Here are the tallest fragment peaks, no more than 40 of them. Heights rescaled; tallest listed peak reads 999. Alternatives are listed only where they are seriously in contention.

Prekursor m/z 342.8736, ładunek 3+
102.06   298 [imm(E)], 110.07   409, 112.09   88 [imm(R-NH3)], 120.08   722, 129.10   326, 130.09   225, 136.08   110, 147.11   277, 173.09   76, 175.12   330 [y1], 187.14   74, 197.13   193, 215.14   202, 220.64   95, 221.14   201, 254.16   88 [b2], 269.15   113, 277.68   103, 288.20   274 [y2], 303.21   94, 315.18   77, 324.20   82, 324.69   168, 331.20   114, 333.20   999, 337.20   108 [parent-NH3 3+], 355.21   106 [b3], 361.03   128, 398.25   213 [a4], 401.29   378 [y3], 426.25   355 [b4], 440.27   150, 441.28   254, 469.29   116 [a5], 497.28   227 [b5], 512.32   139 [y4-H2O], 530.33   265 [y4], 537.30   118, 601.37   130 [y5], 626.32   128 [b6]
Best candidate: RPTAAELLR [0.99]
Modifications: none
Calculated monoisotopic mass: 1025.5982 Da
Explained intensity: 38%
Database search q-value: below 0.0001
Order not fixed by the main ion series: R1-P2

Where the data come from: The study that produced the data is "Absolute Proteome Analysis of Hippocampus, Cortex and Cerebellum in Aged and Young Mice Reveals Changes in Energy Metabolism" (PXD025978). This one is from Mus musculus. Conditions of this sample: strain: C57BL/10J; extract: SDS lysate, MED FASP LysC and trypsin digest. Enzyme used for proteolysis: trypsin. Instrument: Q Exactive HF, HCD.